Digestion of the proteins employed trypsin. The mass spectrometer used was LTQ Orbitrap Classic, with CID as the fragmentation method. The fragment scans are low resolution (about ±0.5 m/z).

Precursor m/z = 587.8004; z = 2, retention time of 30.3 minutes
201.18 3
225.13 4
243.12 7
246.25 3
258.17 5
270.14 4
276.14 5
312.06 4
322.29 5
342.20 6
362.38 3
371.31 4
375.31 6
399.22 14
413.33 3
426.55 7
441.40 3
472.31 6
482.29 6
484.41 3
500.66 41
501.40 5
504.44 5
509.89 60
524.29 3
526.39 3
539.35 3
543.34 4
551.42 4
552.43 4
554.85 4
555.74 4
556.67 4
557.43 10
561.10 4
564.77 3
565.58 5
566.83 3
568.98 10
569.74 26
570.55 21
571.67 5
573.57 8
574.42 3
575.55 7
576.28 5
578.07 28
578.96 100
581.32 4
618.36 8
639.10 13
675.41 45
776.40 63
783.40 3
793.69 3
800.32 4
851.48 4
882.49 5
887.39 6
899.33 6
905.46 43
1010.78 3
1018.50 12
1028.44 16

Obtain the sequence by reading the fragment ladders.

Converting the precursor at m/z 587.8004 (2+) to neutral mass gives 1173.586 Da.

The y-ion series, read from the C-terminus, with a start of 19.018 (water plus a proton):
y2 276.14: +257.12 = a gap that could be A + W, or E + K/Q, or R + T
y3 375.31: +99.17 = V
y4 504.44: +129.13 = E
y5 618.36: +113.92 = N
y6 675.41: +57.05 = G
y7 776.40: +100.99 = T
y8 905.46: +129.06 = E
y9 1018.50: +113.04 = L/I
Delta mass, final y ion to intact peptide (MH+): 156.09 = a gap that could be R, or G + V

b ladder (N-terminus first), start = proton (1.007):
b(n) 270.14: +269.13 = a gap that could be L/I + R
b(n) 399.22: +129.08 = E
b(n) 557.43: +158.21 = a gap that could be A + S, or G + T
b(n) 800.32: +242.89 = a gap that could be D + K/Q, or E + N, or G + W, or R + S
b(n) 1028.44: +228.12 = a gap that could be D + L/I, or E + V, or M + P, or N + N
From the final b ion to the whole peptide (MH+ minus water): 128.14 = K/Q

Joining the ladders at b 1028.44 and y 276.14: 128.98 = E

What the steps support is (156.09 Da)LETGNEVE(K/Q); they leave the rest open. L = Leu or Ile.

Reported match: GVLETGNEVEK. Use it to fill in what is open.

156.09: GV, 156.090 by calculation
Its calculated mass is 1173.588 Da, and the precursor gives 1173.586.

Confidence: 0.99
Ions assigned: 258.17 -> y_2-18; 270.14 -> b_3; 276.14 -> y_2; 371.31 -> a_4; 375.31 -> y_3; 399.22 -> b_4; 472.31 -> a_5; 482.29 -> b_5-18; 504.44 -> y_4; 509.89 -> y_9^2; 539.35 -> b_6-18; 557.43 -> b_6; 578.96 -> precursor-18^2; 618.36 -> y_5; 675.41 -> y_6; 776.40 -> y_7; 783.40 -> b_8-17; 800.32 -> b_8; 882.49 -> b_9-17; 887.39 -> y_8-18; 905.46 -> y_8; 1018.50 -> y_9; 1028.44 -> b_10